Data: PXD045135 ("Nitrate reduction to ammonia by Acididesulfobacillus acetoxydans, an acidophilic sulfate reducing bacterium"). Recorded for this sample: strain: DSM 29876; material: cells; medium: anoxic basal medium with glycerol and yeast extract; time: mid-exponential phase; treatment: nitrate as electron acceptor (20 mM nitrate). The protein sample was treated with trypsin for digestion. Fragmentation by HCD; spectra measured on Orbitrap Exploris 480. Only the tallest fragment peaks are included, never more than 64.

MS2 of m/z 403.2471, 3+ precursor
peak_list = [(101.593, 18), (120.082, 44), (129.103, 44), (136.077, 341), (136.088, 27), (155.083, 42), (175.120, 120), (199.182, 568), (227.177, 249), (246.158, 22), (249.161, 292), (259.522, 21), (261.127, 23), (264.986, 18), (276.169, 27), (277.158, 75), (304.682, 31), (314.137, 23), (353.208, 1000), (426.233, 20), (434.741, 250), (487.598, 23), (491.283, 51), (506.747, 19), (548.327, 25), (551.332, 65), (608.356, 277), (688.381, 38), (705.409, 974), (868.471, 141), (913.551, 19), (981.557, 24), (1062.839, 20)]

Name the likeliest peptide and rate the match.
LLIYPGFTKR (almost certain)

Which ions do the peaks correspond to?
immonium F = 120.082, immonium Y = 136.077, int(PG) = 155.083, y1 = 175.120, a2 = 199.182, b2 = 227.177, int(IY-CO) = 249.161, int(YP) = 261.127, y4²⁺ = 276.169, int(IY) = 277.158, y5²⁺ = 304.682, y6²⁺ = 353.208, y7²⁺ = 434.741, y8²⁺ = 491.283, y4 = 551.332, y5 = 608.356, y6-NH3 = 688.381, y6 = 705.409, y7 = 868.471, y8 = 981.557